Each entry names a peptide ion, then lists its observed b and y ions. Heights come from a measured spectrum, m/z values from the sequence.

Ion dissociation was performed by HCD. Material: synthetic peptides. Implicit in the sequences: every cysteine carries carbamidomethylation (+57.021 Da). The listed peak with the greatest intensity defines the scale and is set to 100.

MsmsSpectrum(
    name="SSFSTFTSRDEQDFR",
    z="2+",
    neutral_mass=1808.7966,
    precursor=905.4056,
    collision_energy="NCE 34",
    data={175.071: (3, "b2"), 175.119: (15, "y1"), 322.187: (100, "y2"), 409.172: (1, "b4"), 437.214: (3, "y3"), 565.273: (4, "y4"), 650.799: (1, "y10++"), 694.315: (11, "y5"), 744.839: (1, "y12++"), 809.342: (3, "y6"), 818.374: (1, "y13++"), 861.890: (1, "y14++"), 1001.469: (2, "b9"), 1116.496: (9, "b10"), 1245.538: (4, "b11"), 1373.597: (1, "b12"), 1488.624: (31, "b13")}
)

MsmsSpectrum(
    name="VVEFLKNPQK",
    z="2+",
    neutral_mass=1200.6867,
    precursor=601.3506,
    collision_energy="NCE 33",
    data={147.113: (39, "y1"), 199.144: (94, "b2"), 275.171: (12, "y2"), 328.187: (37, "b3"), 364.227: (4, "y6++"), 372.224: (83, "y3"), 437.761: (20, "y7++"), 475.255: (14, "b4"), 486.267: (61, "y4"), 502.282: (27, "y8++"), 551.816: (29, "y9++"), 588.339: (5, "b5"), 614.362: (58, "y5"), 727.446: (48, "y6"), 830.477: (15, "b7"), 874.515: (62, "y7"), 927.530: (3, "b8"), 1003.557: (100, "y8"), 1055.588: (3, "b9"), 1102.625: (7, "y9")}
)

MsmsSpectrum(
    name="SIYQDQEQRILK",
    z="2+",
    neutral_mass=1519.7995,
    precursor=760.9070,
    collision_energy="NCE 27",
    data={147.113: (20, "y1"), 201.123: (18, "b2"), 260.197: (22, "y2"), 364.187: (11, "b3"), 529.382: (9, "y4"), 574.770: (34, "b9++"), 579.317: (17, "y9++"), 607.272: (9, "b5"), 631.312: (14, "b10++"), 657.441: (12, "y5"), 660.849: (100, "y10++"), 687.854: (9, "b11++"), 786.483: (14, "y6"), 914.542: (35, "y7"), 1029.569: (33, "y8"), 1148.533: (14, "b9"), 1157.627: (22, "y9"), 1261.617: (28, "b10"), 1320.691: (23, "y10"), 1374.701: (30, "b11")}
)

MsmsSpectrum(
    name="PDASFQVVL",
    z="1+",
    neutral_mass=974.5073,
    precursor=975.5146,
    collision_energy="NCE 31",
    data={213.087: (29, "b2"), 284.124: (49, "b3"), 371.156: (47, "b4"), 518.225: (23, "b5"), 646.283: (100, "b6"), 745.352: (73, "b7"), 844.420: (17, "b8")}
)